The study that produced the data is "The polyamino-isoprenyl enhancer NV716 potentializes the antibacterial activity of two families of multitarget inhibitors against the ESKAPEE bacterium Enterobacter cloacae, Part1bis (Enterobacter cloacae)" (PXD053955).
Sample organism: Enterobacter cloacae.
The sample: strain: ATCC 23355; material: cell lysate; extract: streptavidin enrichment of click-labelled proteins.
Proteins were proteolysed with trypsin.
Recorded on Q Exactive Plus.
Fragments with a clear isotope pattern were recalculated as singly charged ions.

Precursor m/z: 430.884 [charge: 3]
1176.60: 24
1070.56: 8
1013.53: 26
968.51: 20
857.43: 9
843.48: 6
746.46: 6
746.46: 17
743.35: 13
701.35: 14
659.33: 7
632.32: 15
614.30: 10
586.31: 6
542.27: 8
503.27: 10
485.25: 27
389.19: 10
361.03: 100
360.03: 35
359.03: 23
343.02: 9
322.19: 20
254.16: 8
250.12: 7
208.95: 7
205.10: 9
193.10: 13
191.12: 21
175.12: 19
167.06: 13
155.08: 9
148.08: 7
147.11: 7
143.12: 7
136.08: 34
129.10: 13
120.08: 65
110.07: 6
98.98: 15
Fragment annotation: imm. F = 120.08, imm. Y = 136.08, y1 = 175.12, a2 = 250.12, y2 = 322.19, y3 = 485.25, y4 = 632.32, b5 = 659.33, y5-NH3 = 743.35, y6 = 857.43, y7 = 1013.53, y8 = 1176.60
Rank 1: [+57.0215]-GYRPQFYFR, 80%; anything else, 20%